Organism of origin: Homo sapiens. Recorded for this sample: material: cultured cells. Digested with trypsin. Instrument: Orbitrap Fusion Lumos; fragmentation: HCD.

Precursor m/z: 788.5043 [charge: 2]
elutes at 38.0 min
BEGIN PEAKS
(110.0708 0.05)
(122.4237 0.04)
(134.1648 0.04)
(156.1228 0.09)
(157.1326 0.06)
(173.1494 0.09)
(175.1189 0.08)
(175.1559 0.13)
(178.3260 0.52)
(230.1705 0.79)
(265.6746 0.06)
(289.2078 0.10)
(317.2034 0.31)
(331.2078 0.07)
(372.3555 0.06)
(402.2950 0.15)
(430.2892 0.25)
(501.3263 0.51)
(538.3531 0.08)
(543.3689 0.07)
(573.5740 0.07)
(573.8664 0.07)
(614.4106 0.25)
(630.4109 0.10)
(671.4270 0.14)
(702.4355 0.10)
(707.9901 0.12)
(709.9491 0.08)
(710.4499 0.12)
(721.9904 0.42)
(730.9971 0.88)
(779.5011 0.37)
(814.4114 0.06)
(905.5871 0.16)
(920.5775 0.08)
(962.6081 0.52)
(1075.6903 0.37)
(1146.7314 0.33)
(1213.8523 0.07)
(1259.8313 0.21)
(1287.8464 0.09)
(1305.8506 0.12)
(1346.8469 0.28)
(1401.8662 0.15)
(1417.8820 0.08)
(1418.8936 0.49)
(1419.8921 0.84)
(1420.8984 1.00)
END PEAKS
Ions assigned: 905.5871 y4, 962.6081 y5 +G, 1075.6903 y6 +L, 538.3531 y6++, 1146.7314 y7 +A, 573.8664 y7++, 630.4109 y8++ +L, 317.2034 b1 +(tmt)-S, 430.2892 b2 +L, 501.3263 b3 +A, 614.4106 b4 +L, 671.4270 b5 +G, 721.9904 b8++ +GK(tmt)K(tmt), 710.4499 b6-H2O, 289.2078 a1, 402.2950 a2, 779.5011 prec-H2O++, 230.1705 cleaved tag
Best match: (tmt)-SLALGGK(tmt)K(tmt)D [99%]
Modified residues: a TMT 6/10/11-plex tag on the N-terminus, a TMT 6/10/11-plex tag on K7 and a TMT 6/10/11-plex tag on K8; Elemental formula: C62[13C]12H129N14[15N]3O19; Precursor mass error: -1.5 ppm; Bonds covered: 6 of 8; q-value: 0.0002; Source protein: Pyrroline-5-carboxylate reductase 2 (PYCR2, Q96C36); Protein positions: 312-320; Species: Homo sapiens; Neutral mass: 1574.994 Da